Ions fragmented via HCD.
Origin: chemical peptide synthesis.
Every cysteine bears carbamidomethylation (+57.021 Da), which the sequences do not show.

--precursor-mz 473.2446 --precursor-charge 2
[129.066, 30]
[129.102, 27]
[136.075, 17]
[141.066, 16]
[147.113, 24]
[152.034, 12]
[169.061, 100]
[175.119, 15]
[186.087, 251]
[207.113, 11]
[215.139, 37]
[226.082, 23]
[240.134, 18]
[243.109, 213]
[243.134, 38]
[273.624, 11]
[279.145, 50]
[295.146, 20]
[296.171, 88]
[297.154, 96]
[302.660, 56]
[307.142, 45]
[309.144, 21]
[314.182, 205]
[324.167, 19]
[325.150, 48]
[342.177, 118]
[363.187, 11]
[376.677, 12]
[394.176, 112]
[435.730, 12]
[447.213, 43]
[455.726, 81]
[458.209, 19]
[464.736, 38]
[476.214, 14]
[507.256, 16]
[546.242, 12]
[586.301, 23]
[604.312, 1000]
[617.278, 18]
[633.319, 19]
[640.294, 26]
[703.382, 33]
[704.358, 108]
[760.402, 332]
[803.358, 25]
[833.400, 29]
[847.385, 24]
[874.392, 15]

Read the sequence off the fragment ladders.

The 2+ precursor ion, m/z 473.2446, has neutral mass 944.475 Da.

Series: y; read from: C-terminus; start: water plus a proton (19.018):
y1 147.113: +128.095 = K
y2 307.142: +160.029 = C(+57.02)
y3 394.176: +87.034 = S
y4 507.256: +113.080 = L/I
y5 604.312: +97.056 = P
y6 703.382: +99.070 = V
y7 760.402: +57.020 = G
Spacing between the final y ion and MH+: 185.08 = a mass that would fit A + N, or G + Q

b series, read from the N-terminus, starting from a proton (1.007):
b2 186.087: +185.080 = a mass that would fit A + N, or G + Q
b3 243.109: +57.022 = G
b4 342.177: +99.068 = V

Reading, N- to C-terminus: (185.080 Da)GVPLSCK (unresolved stretches are given as masses). Leu and Ile weigh the same, so both are written L.

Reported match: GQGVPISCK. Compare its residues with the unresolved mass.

GQ accounts for the 185.080 gap (calc. 185.080).
Calculated mass 944.475 Da; observed 944.475 Da.

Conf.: almost certain, 99%
Assigned peaks:
| m/z | ion |
|---|---|
| 147.11 | y1 +K |
| 307.14 | y2 +C |
| 394.18 | y3 +S |
| 507.26 | y4 +I |
| 604.31 | y5 +P |
| 302.66 | y5²⁺ |
| 703.38 | y6 +V |
| 760.40 | y7 +G |
| 186.09 | b2 +GQ |
| 243.11 | b3 +G |
| 342.18 | b4 +V |
| 129.10 | y1-H2O |
| 586.30 | y5-H2O |
| 435.73 | y8-H2O²⁺ |
| 169.06 | b2-NH3 |
| 226.08 | b3-NH3 |
| 324.17 | b4-H2O |
| 325.15 | b4-NH3 |
| 314.18 | a4 |
| 464.74 | prec-NH3²⁺ |
| 458.21 | int(PISC) |